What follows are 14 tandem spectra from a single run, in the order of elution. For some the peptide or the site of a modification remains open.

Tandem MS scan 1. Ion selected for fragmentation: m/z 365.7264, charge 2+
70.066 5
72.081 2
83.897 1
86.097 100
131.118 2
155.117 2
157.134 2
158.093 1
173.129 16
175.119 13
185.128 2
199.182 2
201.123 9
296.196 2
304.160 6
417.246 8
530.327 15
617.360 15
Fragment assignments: none made
Best candidate: unassigned

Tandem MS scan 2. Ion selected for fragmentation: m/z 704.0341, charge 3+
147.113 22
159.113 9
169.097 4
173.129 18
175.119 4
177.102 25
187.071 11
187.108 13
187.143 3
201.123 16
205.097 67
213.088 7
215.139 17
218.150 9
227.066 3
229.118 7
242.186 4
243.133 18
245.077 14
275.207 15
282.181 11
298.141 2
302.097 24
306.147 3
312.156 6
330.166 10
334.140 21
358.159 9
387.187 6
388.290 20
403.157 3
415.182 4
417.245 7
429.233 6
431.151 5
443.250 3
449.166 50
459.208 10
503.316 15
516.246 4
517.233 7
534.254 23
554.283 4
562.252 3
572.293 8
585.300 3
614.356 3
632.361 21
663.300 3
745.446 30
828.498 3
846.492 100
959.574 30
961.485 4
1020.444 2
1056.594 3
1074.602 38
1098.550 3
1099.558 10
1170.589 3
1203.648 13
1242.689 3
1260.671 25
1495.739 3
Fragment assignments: none made
Best candidate: no reliable match

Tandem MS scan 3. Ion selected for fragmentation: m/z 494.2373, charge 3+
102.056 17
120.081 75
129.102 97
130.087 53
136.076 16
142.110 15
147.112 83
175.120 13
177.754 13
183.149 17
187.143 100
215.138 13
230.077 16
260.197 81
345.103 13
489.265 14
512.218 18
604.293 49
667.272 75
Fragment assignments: none made
Best candidate: none found

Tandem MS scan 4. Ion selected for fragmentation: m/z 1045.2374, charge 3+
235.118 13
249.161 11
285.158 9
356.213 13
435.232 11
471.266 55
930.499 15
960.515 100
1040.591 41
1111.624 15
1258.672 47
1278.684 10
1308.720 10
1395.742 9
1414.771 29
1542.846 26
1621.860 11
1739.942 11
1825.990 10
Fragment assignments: none made
Best candidate: unidentified

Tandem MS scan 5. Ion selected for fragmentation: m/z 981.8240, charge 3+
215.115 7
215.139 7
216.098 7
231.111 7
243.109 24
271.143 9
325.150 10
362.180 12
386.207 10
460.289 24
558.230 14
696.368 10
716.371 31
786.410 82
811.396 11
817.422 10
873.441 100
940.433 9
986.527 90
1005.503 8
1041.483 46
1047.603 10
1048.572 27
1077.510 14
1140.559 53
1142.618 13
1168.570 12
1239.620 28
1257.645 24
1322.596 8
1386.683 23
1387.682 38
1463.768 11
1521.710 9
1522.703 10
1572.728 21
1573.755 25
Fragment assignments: none made
Best candidate: no peptide assigned
Some peaks fit a peptide that may have been co-isolated: RMDSLLTSTYSSETLDGVLSPNDTLAR, 3+, precursor 981.48. Ions: 460.289 [y4] | 786.410 [y7] | 817.422 [b7] | 873.441 [y8] | 986.527 [y9] | 1005.503 [b9] | 1142.618 [y11] | 1168.570 [b10] | 1257.645 [y12] | 1572.728 [b14]

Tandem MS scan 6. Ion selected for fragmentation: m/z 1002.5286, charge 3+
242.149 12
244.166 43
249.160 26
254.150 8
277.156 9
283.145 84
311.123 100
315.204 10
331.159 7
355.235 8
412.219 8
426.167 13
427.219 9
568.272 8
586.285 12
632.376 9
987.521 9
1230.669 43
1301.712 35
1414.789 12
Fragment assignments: none made
Best candidate: unassigned

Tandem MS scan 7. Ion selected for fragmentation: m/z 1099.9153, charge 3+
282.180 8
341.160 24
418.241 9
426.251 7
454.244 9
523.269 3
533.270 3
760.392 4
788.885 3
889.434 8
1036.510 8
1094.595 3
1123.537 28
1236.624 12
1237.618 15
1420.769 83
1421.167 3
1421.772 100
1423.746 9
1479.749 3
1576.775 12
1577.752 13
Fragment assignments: none made
Best candidate: unassigned

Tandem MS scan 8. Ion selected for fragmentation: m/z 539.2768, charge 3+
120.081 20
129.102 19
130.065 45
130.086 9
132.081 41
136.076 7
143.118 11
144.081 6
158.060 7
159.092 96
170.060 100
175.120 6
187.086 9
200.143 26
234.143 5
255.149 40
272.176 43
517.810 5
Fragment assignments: none made
Best candidate: not identified

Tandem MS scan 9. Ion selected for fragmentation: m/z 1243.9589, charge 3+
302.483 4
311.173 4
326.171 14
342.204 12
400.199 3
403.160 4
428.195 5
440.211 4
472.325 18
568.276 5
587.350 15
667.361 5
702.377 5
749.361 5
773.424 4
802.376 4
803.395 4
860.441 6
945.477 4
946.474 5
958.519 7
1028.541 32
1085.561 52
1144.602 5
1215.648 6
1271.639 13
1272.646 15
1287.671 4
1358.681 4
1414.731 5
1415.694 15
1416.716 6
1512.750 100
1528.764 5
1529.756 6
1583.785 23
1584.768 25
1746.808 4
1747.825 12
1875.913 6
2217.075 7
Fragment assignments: none made
Best candidate: not identified
Some peaks fit a peptide that may have been co-isolated: ILDPVEKYWAAEGGPVEQYAPGSWGPASADDLLAR, 3+, precursor 1243.63. Ions: 342.204 [b3] | 472.325 [y4] | 587.350 [y5] | 702.377 [y6] | 958.519 [b8] | 1028.541 [y10] | 1085.561 [y11] | 1144.602 [b9] | 1215.648 [b10] | 1271.639 [y12] | 1415.694 [y14] | 1512.750 [y15] | 1529.756 [b14] | 1583.785 [y16] | 2217.075 [b20]

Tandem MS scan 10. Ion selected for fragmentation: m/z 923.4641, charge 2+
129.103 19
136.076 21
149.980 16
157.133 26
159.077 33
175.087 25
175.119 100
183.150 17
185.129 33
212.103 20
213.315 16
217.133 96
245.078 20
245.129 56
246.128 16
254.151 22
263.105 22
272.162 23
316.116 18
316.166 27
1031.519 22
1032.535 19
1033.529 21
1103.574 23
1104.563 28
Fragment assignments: none made
Best candidate: unassigned

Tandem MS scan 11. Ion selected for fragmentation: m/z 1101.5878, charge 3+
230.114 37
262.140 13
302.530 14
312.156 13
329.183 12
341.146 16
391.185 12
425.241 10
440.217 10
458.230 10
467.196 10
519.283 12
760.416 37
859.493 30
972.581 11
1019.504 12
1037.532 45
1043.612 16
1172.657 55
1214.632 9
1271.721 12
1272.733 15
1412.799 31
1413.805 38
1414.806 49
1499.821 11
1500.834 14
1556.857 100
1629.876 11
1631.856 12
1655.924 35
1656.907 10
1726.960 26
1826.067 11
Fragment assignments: none made
Best candidate: no confident match
Some peaks fit a peptide that may have been co-isolated: ELSIKHDVDPNEVVAVGDLVEALVLQKEDK, 3+, precursor 1101.25. Ions: 262.140 [y2] | 391.185 [y3] | 760.416 [y6] | 859.493 [y7] | 1037.532 [b9] | 1043.612 [y9] | 1172.657 [y10] | 1271.721 [y11] | 1556.857 [y14] | 1655.924 [y15] | 1726.960 [y16]

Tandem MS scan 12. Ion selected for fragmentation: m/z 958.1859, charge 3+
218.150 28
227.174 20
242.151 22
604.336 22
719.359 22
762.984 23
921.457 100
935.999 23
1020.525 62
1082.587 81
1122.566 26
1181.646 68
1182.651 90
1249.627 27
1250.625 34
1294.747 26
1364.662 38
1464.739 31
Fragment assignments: none made
Best candidate: not identified
Some peaks fit a peptide that may have been co-isolated: AAQGEKIELAAVLLVDGATVTTDADSLAK, 3+, precursor 957.52. Ions: 218.150 [y2] | 719.359 [y7] | 921.457 [y9] | 1020.525 [y10] | 1082.587 [b11] | 1181.646 [b12] | 1249.627 [y13] | 1364.662 [y14]

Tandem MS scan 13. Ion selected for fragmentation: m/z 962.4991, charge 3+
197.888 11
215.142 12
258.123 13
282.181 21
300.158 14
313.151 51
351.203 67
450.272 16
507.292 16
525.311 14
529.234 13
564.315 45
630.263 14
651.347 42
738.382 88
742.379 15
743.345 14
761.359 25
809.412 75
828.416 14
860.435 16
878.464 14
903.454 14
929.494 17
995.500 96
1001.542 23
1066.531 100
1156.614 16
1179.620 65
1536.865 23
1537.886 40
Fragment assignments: none made
Best candidate: unidentified
Some peaks fit a peptide that may have been co-isolated: STFNNTIVSITDPSGAVIAWASSGGVGFK, 3+, precursor 961.82. Ions: 351.203 [y3] | 450.272 [y4] | 507.292 [y5] | 564.315 [y6] | 651.347 [y7] | 738.382 [y8] | 809.412 [y9] | 995.500 [y10] | 1066.531 [y11] | 1179.620 [y12]

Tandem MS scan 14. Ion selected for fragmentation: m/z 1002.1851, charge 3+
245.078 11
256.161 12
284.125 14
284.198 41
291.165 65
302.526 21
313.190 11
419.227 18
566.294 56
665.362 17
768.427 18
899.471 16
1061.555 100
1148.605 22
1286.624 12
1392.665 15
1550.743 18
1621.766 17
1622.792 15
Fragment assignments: none made
Best candidate: no peptide assigned
Some peaks fit a peptide that may have been co-isolated: ALVAGADAVMLGSLLAGTDESPGEIVFQSGK, 3+, precursor 1001.85. Ions: 284.198 [b3] | 291.165 [y3] | 419.227 [y4] | 566.294 [y5] | 665.362 [y6] | 768.427 [b9] | 899.471 [b10] | 1061.555 [y10] | 1392.665 [y13] | 1550.743 [y15] | 1621.766 [y16]

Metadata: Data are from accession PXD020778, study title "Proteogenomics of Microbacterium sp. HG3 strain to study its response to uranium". Organism: Microbacterium sp. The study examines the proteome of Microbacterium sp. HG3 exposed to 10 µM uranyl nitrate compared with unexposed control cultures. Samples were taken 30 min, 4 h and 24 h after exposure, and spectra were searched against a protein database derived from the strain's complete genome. Cleaved with trypsin. Note that the instrument was Q Exactive HF.